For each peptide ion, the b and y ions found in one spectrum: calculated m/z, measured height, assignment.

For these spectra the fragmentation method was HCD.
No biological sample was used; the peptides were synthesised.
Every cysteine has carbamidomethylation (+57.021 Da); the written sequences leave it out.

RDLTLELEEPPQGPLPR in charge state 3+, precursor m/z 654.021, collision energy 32
175.12 60 y1
272.17 90 y2
364.70 30 b6^2+
382.72 220 y7^2+
421.24 20 b7^2+
431.25 999 y8^2+
482.31 100 y4
486.27 50 b4
539.33 170 y5
599.35 120 b5
667.39 70 y6
711.37 20 b12^2+
728.39 539 b6
737.90 50 y13^2+
764.44 370 y7
841.48 220 b7
861.49 699 y8
893.47 20 b16^2+
970.52 280 b8
990.54 90 y9
1099.56 360 b9
1119.58 50 y10

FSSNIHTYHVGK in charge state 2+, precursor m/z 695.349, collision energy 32
147.11 260 y1
204.13 969 y2
235.11 270 b2
303.20 609 y3
322.14 30 b3
421.22 130 y7^2+
436.18 250 b4
440.26 310 y4
477.76 70 y8^2+
534.78 70 y9^2+
544.25 440 b9^2+
549.27 140 b5
578.30 310 y10^2+
593.79 60 b10^2+
603.32 240 y5
621.81 400 y11^2+
704.37 460 y6
787.37 100 b7
841.43 999 y7
950.44 230 b8
954.52 240 y8
1068.56 120 y9
1087.50 380 b9
1155.59 150 y10
1186.56 200 b10
1242.62 60 y11
1243.59 60 b11

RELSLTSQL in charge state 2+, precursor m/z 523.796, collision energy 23
132.10 210 y1
260.16 240 y2
286.15 10 b2
300.18 10 b5^2+
347.19 180 y3
350.70 380 b6^2+
394.22 90 b7^2+
399.24 70 b3
448.24 80 y4
458.25 150 b8^2+
486.27 80 b4
599.35 619 b5
648.36 20 y6
700.40 999 b6
787.43 490 b7
915.49 480 b8

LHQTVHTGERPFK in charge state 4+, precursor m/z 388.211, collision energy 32
147.11 450 y1
251.15 999 b2
274.17 50 y4^2+
294.18 40 y2
324.51 350 y8^3+
358.70 40 b6^2+
367.20 180 y6^2+
379.21 220 b3
391.23 210 y3
409.22 200 b7^2+
417.73 639 y7^2+
479.58 280 y12^3+
480.26 440 b4
486.26 529 y8^2+
547.34 140 y4
579.32 140 b5
586.31 130 y10^2+
676.38 120 y5
716.38 120 b6
733.40 749 y6
817.43 190 b7
834.45 719 y7
971.51 110 y8

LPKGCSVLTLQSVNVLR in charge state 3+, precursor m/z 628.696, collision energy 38
175.12 360 y1
211.14 70 b2
288.20 150 y2
339.24 40 b3
371.70 40 b7^2+
387.27 80 y3
478.77 20 b9^2+
501.31 320 y4
556.29 20 b5
600.38 300 y5
643.32 120 b6
687.41 999 y6
742.39 370 b7
815.47 859 y7
855.48 130 b8
928.56 280 y8
956.52 140 b9
1029.61 190 y9
1142.69 50 y10

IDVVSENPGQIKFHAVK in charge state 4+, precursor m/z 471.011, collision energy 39
147.11 711 y1
159.11 115 y3^2+
201.12 519 y5^3+
227.64 38 y4^2+
229.12 999 b2
246.18 403 y2
317.22 403 y3
328.19 634 b3
375.56 135 y10^3+
421.77 58 y7^2+
427.26 154 b4
454.28 442 y4
485.80 38 y8^2+
514.31 365 y9^2+
562.83 999 y10^2+
601.35 538 y5
619.85 77 y11^2+
640.85 19 b12^2+
727.89 38 y13^2+
729.44 480 y6
842.52 307 y7
970.58 96 y8
1027.60 230 y9
1124.66 230 y10

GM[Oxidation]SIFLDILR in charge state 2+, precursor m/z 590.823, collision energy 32
175.12 100 y1
205.06 360 b2
288.20 60 y2
292.10 230 b3
388.74 20 y6^2+
401.29 210 y3
405.18 10 b4
516.31 220 y4
629.40 300 y5
776.47 999 y6
889.55 210 y7
976.58 629 y8

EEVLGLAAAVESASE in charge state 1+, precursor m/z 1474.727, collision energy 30
259.09 180 b2
358.16 390 b3
471.24 130 b4
522.20 80 y5
528.27 360 b5
621.27 110 y6
641.35 559 b6
712.39 759 b7
783.42 999 b8
854.46 909 b9
953.53 310 b10

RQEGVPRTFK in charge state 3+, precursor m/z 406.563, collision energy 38
147.11 130 y1
207.61 40 b3^2+
236.12 10 b4^2+
285.17 350 b2
294.18 30 y2
324.70 50 y5^2+
395.23 50 y3
412.23 180 b7^2+
414.21 539 b3
462.75 40 b8^2+
471.23 999 b4
536.29 30 b9^2+
551.33 40 y4
570.30 170 b5
648.38 529 y5
667.35 20 b6

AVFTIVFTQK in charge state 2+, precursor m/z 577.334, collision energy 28
147.11 70 y1
171.11 460 b2
275.17 50 y2
318.18 130 b3
368.22 30 y6^2+
376.22 200 y3
418.75 10 y7^2+
419.23 140 b4
492.28 150 y8^2+
523.29 380 y4
532.31 40 b5
622.36 759 y5
631.38 20 b6
735.44 649 y6
836.49 739 y7
983.56 999 y8
1082.62 10 y9

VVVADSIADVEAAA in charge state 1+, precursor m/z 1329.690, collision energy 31
199.14 490 b2
298.21 440 b3
369.25 360 b4
484.28 490 b5
571.31 759 b6
684.39 480 b7
755.43 330 b8
870.46 999 b9
969.53 170 b10
1098.57 120 b11

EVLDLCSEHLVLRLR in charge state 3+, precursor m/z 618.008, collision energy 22
229.12 214 b2
561.84 107 y9^2+
641.86 392 y10^2+
698.40 285 y11^2+
755.91 571 y12^2+
812.45 999 y13^2+